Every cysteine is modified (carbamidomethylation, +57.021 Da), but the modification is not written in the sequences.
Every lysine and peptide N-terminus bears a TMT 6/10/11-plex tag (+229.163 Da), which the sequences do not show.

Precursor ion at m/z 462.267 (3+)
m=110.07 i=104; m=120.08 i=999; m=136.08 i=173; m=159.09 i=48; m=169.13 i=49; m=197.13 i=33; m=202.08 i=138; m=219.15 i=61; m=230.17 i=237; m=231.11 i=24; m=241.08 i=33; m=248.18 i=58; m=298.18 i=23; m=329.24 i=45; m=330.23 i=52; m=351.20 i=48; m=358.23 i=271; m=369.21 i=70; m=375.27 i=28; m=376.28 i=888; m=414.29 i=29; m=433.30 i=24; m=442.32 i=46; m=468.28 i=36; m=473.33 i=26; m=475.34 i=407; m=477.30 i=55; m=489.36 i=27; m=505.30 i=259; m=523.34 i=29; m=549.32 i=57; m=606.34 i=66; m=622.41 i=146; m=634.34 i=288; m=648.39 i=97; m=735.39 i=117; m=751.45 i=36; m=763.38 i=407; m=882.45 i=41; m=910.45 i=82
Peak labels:
y1 376.28
y2 475.34
y3 622.41
y4 751.45
b1 358.23
b2 505.30
b3 634.34
b4 763.38
b5 910.45
a1 330.23
a2 477.30
a3 606.34
a4 735.39
a5 882.45
Imm-F 120.08
tag ion 230.17
Peptide call: QFEEFVK - very high, 98%
Calculated mass: 1383.7804 Da
Explained intensity: 77%
Cleavages seen: 6 of 6
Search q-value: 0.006
Stretches of unproven order: none

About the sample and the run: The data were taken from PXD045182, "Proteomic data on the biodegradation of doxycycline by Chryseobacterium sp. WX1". The specimen is from Chryseobacterium sp. P567. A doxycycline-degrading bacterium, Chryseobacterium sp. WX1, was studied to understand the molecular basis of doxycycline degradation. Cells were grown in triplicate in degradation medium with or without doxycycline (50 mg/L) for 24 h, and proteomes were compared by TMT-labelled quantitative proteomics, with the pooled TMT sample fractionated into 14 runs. The sample: strain: WX1; material: cells; time: 24 h; medium: doxycycline degradation medium. Peptides were generated by digestion with trypsin. Acquired on Orbitrap Exploris 480 with HCD.